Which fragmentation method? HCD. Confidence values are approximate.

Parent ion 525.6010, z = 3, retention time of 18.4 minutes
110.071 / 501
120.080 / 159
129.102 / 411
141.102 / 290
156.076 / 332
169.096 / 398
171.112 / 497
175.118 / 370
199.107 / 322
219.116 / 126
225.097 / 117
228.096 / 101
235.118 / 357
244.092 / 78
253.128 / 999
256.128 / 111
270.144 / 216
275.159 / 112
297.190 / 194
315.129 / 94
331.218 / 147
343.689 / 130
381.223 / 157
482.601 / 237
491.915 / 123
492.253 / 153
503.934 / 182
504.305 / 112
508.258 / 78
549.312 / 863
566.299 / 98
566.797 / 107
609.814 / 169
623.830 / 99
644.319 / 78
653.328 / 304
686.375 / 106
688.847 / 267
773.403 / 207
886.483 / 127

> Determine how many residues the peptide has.
Length: 16 residues.

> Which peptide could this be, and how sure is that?
TPASSSSALSHPAKPH (confidence 99%)

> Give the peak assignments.
110.071  Imm-H
141.102  internal-PA-CO
156.076  y1+
169.096  internal-PA
171.112  a2+
199.107  b2+
225.097  internal-SH
235.118  y2-H2O+
253.128  y2+
256.128  internal-PAS
270.144  b3+
275.159  y5++
297.190  internal-PAK
343.689  y6++
381.223  y3+
491.915  y15+++
492.253  y15+++ isotope
549.312  y5+
566.299  y11++
566.797  y11++ isotope
609.814  y12++
644.319  y13-H2O++
653.328  y13++
686.375  y6+
688.847  y14++
773.403  y7+
886.483  y8+